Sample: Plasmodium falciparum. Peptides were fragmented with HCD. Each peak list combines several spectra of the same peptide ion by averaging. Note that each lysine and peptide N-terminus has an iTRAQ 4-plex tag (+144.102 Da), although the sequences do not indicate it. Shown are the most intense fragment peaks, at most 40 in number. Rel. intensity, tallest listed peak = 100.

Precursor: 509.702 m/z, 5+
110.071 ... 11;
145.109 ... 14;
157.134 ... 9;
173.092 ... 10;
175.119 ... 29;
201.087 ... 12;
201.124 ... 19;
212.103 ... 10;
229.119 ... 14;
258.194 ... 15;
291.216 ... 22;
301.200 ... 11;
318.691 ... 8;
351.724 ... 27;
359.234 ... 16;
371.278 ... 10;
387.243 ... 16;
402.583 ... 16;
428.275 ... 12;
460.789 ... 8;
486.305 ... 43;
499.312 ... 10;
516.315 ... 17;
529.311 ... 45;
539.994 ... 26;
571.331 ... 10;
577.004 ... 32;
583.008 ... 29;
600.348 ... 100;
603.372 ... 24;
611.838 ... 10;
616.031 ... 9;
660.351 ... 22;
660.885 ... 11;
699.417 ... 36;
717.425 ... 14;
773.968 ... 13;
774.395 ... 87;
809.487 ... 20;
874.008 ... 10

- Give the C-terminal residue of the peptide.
  Arginine, i.e. R.

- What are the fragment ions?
  175.119 = y1 | 359.234 = y4^2 | 603.372 = y7^2 | 402.583 = y7^3 | 660.885 = y8^2 | 717.425 = y9^2 | 773.968 = y10^2 | 516.315 = y10^3 | 809.487 = y11^2 | 539.994 = y11^3 | 874.008 = y12^2 | 583.008 = y12^3 | 616.031 = y13^3 | 258.194 = b1 | 371.278 = b2 | 486.305 = b3 | 600.348 = b4 | 699.417 = b5 | 173.092 = internal EA-CO | 201.087 = internal EA | 201.124 = internal LD-CO | 229.119 = internal LD | 387.243 = internal KN | 145.109 = cleaved tag

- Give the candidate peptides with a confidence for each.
  LLDNVVEALLDTKDKNRR, probability 0.99

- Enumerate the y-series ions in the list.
  y1, y4, y7, y8, y9, y10, y11, y12 and y13.